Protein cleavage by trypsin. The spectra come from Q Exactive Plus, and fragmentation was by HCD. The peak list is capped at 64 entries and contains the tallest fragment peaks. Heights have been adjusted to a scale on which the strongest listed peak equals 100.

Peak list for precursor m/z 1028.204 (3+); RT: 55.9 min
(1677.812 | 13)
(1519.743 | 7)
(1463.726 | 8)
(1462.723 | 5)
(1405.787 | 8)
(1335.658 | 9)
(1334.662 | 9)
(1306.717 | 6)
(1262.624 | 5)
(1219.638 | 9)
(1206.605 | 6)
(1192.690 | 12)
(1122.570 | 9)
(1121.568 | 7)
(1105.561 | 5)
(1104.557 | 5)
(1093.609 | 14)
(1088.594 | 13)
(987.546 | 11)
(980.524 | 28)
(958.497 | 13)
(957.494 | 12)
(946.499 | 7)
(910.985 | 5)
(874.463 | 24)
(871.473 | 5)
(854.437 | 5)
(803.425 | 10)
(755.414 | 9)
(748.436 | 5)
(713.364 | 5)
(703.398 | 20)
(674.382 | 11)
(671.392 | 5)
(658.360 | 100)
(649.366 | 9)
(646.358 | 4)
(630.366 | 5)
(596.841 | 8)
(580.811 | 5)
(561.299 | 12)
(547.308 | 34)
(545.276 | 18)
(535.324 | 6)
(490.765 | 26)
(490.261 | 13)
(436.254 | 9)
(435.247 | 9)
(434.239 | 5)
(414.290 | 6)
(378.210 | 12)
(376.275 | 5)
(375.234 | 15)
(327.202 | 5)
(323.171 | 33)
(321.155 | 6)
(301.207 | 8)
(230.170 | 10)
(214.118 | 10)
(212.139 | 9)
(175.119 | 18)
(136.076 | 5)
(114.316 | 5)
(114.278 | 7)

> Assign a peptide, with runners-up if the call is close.
(tmt)-GEELPPQLVNVGTGQDMTIAELADTVR
Reliability: confident, 99%

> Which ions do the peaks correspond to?
y1 175.119, y3 375.234, y4 490.261, y5 561.299, y6 674.382, y7 803.425, y8 874.463, y9 987.546, y10 1088.594, y11 1219.638, y12 1334.662, y13 1462.723, y14 1519.743, y16 1677.812, b3 545.276, b4 658.360, b5 755.414, b7 980.524, b8 1093.609, b10 1306.717, b11 1405.787, a4 630.366, int(VN) 214.118, int(PPQ) 323.171, int(LVN) 327.202, int(LPPQ) 436.254, int(PPQLV) 535.324, int(PPQLVN) 649.366, cleaved tag 230.170, y12 iso1 1335.658, y13 iso1 1463.726

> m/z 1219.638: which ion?
For m/z 1219.638, the assignment is y11: the last 11 residues (MTIAELADTVR), charge 1+.

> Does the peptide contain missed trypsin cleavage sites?
There are none.